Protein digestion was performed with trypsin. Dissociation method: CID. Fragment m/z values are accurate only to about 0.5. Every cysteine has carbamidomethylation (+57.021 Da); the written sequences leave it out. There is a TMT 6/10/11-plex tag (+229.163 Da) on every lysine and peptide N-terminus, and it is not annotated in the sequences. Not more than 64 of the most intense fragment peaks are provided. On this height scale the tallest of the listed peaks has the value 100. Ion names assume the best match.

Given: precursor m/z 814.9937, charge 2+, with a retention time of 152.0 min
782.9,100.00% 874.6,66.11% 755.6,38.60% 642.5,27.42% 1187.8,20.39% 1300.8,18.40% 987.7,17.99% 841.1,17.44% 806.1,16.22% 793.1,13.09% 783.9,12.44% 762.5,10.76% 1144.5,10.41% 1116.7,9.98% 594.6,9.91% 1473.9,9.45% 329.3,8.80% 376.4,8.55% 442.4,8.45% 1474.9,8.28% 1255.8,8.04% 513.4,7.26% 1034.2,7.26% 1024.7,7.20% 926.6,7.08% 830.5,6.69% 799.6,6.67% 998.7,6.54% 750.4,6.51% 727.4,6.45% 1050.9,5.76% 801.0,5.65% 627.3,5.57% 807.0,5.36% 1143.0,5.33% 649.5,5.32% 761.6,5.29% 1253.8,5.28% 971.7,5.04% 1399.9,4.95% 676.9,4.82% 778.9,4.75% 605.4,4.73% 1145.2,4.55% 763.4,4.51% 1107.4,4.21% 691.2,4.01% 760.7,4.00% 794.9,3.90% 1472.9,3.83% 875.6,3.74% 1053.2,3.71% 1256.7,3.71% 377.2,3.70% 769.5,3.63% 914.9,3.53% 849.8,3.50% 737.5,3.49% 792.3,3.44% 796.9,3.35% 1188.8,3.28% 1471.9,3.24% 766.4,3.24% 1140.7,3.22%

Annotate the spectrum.
b1	329.3
y1	376.4
b2	442.4
b3	513.4
y8++	594.6
b4	642.5
y3	649.5
b5-H2O	737.5
b5	755.6
precursor-H2O++	806.1
y5	874.6
y5 M+1	875.6
y6	987.7
y7	1116.7
b8	1140.7
y8	1187.8
y8 M+1	1188.8
b9	1253.8
y9	1300.8

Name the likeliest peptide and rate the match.
VLAELPQCLK
Certainty: 0.99

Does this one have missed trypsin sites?
No, none.

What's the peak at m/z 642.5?
m/z 642.5 corresponds to b4, i.e. the first 4 residues (VLAE), charge 1+.